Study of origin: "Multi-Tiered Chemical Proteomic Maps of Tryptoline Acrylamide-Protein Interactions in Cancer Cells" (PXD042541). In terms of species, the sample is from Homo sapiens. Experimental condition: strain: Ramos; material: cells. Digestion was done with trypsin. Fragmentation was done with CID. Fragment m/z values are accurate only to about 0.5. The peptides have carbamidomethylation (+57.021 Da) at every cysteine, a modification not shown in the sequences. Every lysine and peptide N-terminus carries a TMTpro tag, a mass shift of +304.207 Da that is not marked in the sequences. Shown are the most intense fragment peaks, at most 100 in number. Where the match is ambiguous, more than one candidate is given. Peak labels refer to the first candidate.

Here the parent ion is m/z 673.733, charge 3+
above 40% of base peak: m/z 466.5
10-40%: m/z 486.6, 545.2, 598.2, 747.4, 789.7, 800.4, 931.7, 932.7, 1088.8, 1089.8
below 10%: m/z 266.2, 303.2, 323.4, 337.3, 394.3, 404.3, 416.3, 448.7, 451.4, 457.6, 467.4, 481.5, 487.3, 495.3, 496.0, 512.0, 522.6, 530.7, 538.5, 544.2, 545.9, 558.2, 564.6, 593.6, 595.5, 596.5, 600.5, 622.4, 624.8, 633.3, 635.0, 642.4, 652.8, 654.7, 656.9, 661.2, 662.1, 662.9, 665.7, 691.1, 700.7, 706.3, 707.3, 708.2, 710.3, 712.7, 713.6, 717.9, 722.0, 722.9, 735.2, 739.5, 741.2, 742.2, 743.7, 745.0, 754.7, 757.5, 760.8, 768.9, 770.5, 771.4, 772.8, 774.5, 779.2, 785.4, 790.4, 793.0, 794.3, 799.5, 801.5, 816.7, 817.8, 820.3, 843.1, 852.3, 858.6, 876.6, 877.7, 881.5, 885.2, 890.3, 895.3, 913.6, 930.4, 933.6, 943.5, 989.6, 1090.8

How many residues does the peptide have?
The peptide is 14 residues long.

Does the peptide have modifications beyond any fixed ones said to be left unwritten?
No, nothing to report.

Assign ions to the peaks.
466.5: y7²⁺
1088.8: b7
545.2: b7²⁺
931.7: y7
1089.8: b7 13C
789.7: b4
932.7: y7 13C
595.5: y3
451.4: y1
593.6: b8²⁺
858.6: b5-H2O
596.5: y3 13C

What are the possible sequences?
QQLDSLVPPAAGSK [99%]